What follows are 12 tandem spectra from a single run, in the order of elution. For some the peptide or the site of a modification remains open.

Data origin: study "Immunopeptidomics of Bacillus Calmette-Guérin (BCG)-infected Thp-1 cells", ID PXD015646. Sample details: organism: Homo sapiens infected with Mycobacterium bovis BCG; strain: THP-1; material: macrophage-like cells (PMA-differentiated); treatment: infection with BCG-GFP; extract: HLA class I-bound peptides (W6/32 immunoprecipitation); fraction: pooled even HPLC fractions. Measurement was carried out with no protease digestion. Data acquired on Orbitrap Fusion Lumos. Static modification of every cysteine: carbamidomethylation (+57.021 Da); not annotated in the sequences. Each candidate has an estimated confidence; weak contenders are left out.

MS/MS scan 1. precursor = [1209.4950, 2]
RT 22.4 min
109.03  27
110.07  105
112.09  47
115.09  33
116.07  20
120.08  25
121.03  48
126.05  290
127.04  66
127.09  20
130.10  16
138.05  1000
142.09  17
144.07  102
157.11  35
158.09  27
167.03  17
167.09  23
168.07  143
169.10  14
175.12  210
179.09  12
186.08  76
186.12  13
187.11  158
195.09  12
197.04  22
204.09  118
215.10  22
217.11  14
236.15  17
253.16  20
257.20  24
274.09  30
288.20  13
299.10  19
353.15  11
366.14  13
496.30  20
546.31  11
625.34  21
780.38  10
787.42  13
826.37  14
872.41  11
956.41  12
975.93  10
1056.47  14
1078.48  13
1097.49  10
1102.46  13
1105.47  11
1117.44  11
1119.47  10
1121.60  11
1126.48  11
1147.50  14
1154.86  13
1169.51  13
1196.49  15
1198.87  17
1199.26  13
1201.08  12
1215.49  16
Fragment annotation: no ion series assigned
Call: none found

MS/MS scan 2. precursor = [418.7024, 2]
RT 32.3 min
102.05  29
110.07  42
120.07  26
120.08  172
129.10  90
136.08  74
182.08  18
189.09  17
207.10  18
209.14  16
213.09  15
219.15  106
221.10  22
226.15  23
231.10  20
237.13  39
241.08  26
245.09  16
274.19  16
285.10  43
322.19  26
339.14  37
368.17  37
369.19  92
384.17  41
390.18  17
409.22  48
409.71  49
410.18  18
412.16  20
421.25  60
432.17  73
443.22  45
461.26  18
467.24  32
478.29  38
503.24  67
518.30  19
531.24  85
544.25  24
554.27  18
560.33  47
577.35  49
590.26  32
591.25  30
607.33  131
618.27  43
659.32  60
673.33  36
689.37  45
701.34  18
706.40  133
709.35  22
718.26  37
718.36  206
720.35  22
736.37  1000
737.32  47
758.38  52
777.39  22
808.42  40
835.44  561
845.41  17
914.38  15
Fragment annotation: no ion series assigned
Call: unidentified

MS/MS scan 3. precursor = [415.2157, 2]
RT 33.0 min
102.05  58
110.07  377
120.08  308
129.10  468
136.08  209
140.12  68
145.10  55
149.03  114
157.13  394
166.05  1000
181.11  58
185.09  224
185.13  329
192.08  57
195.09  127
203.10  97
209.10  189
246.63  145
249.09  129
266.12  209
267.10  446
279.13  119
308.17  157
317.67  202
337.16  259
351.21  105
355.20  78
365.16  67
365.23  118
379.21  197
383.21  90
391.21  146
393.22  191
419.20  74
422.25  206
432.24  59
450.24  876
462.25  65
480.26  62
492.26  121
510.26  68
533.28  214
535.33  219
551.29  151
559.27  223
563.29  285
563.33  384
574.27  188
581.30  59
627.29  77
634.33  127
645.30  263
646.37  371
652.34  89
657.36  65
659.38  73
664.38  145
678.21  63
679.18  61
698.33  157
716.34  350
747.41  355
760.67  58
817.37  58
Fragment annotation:
  102.05 y1-CH4SO
  110.07 H immonium
  157.13 a2
  166.05 y1
  181.11 int. AH-CO
  185.13 b2
  195.09 int. HG
  203.10 y2-CH4SO
  209.10 int. AH
  249.09 y2-H2O
  266.12 int. AHG
  267.10 y2
  308.17 int. HGL
  337.16 int. AAHG
  365.23 a4
  379.21 int. AHGL
  393.22 b4
  419.20 y4-H2O
  422.25 a5
  432.24 b5-H2O
  450.24 b5
  510.26 y5-CH4SO
  535.33 a6
  563.33 b6
  574.27 y5
  581.30 y6-CH4SO
  627.29 y6-H2O
  645.30 y6
  646.37 b7-H2O
  652.34 y7-CH4SO
  664.38 b7
  698.33 y7-H2O
  716.34 y7
Call: LAAHGLTM[+15.9949] (98%)
Explained intensity: 64% | From protein: Integrator complex subunit 14 (INTS14, Q96SY0)

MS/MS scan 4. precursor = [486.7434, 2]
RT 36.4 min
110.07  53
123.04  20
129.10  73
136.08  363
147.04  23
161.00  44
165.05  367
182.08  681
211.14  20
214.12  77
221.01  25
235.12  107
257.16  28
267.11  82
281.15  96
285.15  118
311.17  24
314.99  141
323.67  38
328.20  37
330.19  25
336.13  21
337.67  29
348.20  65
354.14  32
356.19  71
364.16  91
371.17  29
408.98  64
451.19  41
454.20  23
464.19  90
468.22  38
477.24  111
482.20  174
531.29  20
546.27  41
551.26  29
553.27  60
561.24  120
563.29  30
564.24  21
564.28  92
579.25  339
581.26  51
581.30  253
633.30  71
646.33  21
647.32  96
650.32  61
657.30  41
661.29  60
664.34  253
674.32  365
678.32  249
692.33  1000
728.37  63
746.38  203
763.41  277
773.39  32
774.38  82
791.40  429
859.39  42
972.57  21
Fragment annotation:
  110.07 H immonium
  136.08 Y immonium
  182.08 y1
  211.14 b2
  235.12 int. PH
  267.11 int. HE
  281.15 y2
  330.19 b3-H2O
  336.13 int. HES-H2O
  337.67 b6-H2O^2+
  348.20 b3
  354.14 int. HES
  364.16 int. PHE
  451.19 int. PHES
  477.24 b4
  482.20 int. HESQ
  546.27 b5-H2O
  564.28 b5
  579.25 int. PHESQ
  664.34 a6
  674.32 b6-H2O
  678.32 int. PHESQV
  692.33 b6
  763.41 a7
  773.39 b7-H2O
  774.38 b7-NH3
  791.40 b7
  859.39 y7
Call: IPHESQVY (98%)
Explained intensity: 67% | From protein: Syntaxin-binding protein 3 (STXBP3, O00186)

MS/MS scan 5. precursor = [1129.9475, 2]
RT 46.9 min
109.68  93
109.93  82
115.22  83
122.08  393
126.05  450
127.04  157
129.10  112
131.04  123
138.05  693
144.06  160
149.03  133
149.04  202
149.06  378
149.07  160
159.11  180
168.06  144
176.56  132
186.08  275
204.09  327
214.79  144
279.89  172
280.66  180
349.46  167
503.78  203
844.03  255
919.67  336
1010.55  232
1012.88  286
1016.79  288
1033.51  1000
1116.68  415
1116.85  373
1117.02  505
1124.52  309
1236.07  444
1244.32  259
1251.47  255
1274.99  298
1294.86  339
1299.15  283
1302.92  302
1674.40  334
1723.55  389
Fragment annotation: no ion series assigned
Call: no confident match

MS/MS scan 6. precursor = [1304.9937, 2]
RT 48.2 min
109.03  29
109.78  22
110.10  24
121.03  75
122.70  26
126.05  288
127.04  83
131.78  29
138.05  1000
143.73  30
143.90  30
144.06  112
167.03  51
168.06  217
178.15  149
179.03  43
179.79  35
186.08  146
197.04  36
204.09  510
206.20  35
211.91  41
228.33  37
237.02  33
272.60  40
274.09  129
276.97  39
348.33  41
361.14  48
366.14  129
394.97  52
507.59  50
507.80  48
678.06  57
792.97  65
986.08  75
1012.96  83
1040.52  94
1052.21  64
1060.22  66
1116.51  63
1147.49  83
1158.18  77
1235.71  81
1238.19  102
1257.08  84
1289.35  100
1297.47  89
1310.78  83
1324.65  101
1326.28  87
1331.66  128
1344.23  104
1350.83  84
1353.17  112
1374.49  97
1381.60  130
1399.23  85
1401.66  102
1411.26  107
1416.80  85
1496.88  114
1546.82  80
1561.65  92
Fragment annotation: no ion series assigned
Call: unidentified

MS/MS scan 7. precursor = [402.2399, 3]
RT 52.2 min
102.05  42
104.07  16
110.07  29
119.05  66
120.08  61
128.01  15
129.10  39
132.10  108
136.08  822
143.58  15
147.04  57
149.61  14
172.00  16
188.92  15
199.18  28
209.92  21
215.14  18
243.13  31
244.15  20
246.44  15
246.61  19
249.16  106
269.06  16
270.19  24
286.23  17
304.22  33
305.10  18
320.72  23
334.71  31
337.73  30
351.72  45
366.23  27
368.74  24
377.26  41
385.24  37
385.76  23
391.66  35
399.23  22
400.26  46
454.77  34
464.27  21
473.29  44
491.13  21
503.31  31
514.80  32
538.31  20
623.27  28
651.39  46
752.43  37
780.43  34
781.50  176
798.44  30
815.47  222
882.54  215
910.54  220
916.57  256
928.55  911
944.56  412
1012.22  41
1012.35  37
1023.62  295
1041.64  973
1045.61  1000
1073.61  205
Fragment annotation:
  102.05 E immonium
  132.10 y1
  136.08 Y immonium
  243.13 y2-H2O
  249.16 a2
  270.19 int. IR
  351.72 b5^2+
  399.23 y6-H2O^2+
  464.27 b7-NH3^2+
  798.44 y6-NH3
  815.47 y6
  910.54 y7-H2O
  916.57 a7
  928.55 y7
  944.56 b7
  1023.62 y8-H2O
  1041.64 y8
  1045.61 a8
  1073.61 b8
Call: YLIRRIEEL (95%)
Explained intensity: 78%

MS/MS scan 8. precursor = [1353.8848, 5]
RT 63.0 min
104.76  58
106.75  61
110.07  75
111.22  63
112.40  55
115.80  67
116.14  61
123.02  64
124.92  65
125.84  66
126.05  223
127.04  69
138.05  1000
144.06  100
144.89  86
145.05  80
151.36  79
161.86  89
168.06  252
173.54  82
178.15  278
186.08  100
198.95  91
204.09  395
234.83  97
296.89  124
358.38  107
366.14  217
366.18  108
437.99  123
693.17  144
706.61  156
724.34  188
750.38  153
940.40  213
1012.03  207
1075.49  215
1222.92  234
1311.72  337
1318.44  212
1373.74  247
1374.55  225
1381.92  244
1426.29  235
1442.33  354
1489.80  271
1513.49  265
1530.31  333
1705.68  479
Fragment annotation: no ion series assigned
Call: not identified

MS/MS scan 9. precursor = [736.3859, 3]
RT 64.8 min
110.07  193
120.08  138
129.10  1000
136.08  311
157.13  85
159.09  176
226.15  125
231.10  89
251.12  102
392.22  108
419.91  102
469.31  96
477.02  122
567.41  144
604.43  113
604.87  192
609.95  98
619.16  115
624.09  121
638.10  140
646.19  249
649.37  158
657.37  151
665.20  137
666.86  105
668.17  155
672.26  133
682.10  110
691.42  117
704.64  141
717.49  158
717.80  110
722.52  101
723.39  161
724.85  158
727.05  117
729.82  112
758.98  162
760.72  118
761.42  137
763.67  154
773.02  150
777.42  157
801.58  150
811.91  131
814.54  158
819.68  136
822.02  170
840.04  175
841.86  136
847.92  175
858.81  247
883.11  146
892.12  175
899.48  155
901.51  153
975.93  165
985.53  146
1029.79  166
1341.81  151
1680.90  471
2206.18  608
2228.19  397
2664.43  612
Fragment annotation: no ion series assigned
Call: none found

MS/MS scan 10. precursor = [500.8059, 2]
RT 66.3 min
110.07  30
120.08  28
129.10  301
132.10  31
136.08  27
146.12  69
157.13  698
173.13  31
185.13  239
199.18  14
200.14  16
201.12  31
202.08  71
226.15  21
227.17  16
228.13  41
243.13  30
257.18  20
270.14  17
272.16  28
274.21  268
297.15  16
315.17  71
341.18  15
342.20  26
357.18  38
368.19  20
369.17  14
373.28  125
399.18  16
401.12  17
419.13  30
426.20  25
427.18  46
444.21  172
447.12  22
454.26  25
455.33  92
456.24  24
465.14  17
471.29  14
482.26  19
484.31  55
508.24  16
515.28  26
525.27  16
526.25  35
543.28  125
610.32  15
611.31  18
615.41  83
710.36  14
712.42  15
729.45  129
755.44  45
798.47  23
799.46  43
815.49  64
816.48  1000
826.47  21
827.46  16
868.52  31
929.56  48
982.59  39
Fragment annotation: no ion series assigned
Call: not identified

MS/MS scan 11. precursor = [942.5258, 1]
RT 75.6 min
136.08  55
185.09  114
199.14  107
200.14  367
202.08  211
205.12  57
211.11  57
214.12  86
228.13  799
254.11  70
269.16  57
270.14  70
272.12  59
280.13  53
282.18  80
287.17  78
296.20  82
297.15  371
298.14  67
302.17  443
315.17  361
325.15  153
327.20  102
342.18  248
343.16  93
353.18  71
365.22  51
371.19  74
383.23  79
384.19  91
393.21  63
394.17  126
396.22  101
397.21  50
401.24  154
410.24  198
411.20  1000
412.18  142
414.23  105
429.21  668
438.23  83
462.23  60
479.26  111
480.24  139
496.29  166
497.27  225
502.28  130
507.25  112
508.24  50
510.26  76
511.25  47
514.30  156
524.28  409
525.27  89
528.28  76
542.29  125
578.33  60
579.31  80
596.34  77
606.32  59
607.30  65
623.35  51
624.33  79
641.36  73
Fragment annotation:
  185.09 int. PS
  200.14 a2
  202.08 int. NS
  205.12 y2
  228.13 b2
  297.15 int. LNS-H2O
  302.17 y3
  315.17 int. LNS
  342.18 b3
  383.23 y4-H2O
  401.24 y4
  411.20 b4-H2O
  412.18 b4-NH3
  414.23 int. NSIV
  429.21 b4
  514.30 a5
  524.28 b5-H2O
  525.27 b5-NH3
  542.29 b5
  623.35 b6-H2O
  624.33 b6-NH3
  641.36 b6
Call: NLNSIVPSV (98%)
Explained intensity: 62% | From protein: Iron-responsive element-binding protein 2 (IREB2, P48200)

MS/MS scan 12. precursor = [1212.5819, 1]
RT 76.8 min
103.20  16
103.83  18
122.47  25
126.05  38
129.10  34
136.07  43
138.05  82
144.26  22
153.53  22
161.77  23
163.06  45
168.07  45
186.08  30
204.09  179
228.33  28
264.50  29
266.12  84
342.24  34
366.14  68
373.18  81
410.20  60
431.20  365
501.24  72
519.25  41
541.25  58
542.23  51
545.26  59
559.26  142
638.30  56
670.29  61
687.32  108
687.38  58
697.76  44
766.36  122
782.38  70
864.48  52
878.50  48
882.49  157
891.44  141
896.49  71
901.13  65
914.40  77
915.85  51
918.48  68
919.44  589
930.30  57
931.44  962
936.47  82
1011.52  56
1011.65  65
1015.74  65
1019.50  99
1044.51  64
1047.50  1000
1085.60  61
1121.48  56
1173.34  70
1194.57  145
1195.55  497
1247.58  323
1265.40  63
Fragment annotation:
  266.12 int. QH
  373.18 int. PFQ
  431.20 y3
  501.24 int. PFQQ
  541.25 y4-H2O
  559.26 y4
  638.30 int. PFQQH
  670.29 y5-NH3
  687.32 y5
  766.36 int. PFQQHQ
  782.38 b7
  891.44 a8
  914.40 y7-NH3
  919.44 b8
  931.44 y7
  1019.50 a9
  1044.51 y8
  1047.50 b9
  1194.57 precursor-H2O
  1195.55 precursor-NH3
Call: [-17.0265]-QGIPFQQHQF (98%)
Explained intensity: 66% | From protein: Alpha-N-acetylglucosaminidase (NAGLU, P54802)